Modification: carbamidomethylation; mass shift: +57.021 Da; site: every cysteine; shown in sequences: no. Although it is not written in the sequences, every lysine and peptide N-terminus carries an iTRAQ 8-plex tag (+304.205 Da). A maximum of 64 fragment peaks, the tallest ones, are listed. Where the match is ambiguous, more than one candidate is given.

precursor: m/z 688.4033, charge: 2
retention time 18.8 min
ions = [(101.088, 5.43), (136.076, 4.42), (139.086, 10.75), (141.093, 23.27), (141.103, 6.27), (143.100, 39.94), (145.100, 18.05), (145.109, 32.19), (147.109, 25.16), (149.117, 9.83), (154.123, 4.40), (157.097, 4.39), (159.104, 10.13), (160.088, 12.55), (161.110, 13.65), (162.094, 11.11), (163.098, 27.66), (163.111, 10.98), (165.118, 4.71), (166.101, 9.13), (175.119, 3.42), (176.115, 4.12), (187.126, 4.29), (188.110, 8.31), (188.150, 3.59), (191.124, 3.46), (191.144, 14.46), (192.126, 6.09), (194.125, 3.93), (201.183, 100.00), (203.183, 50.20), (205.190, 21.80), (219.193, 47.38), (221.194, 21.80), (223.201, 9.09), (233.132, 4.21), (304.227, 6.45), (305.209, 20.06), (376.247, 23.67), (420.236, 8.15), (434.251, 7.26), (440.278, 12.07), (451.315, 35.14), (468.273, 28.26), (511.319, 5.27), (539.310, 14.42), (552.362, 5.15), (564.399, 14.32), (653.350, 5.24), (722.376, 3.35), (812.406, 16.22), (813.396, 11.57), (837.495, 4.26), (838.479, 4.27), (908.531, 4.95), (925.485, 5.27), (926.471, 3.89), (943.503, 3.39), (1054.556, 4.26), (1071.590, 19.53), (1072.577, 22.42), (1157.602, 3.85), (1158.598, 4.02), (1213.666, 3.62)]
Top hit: YAGTDIK (fair)
Precursor neutral mass: 1374.792 Da
Fragment matches: 451.32: y1, 564.40: y2, 837.50: y5, 908.53: y6, 468.27: b1, 539.31: b2, 812.41: b5, 925.49: b6, 440.28: a1, 511.32: a2, 136.08: imm(Y), 305.21: cleaved tag

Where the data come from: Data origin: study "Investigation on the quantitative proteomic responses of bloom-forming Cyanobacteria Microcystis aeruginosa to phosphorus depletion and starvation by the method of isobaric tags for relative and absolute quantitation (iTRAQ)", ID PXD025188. Sample species: Microcystis aeruginosa. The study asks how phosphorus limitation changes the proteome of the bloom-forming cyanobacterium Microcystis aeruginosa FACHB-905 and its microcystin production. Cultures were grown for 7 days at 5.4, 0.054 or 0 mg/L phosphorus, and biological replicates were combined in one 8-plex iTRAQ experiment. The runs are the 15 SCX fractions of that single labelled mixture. Sample details: strain: FACHB-905; material: cells; medium: BG-11 with varied phosphorus; time: 7 days; mixed conditions: phosphorus 5.4 mg/L (2 replicates), 0.054 mg/L (3 replicates), 0 mg/L (3 replicates); fraction: SCX fraction 9. Digestion: trypsin. The instrument was Q Exactive HF, and the fragmentation method was HCD.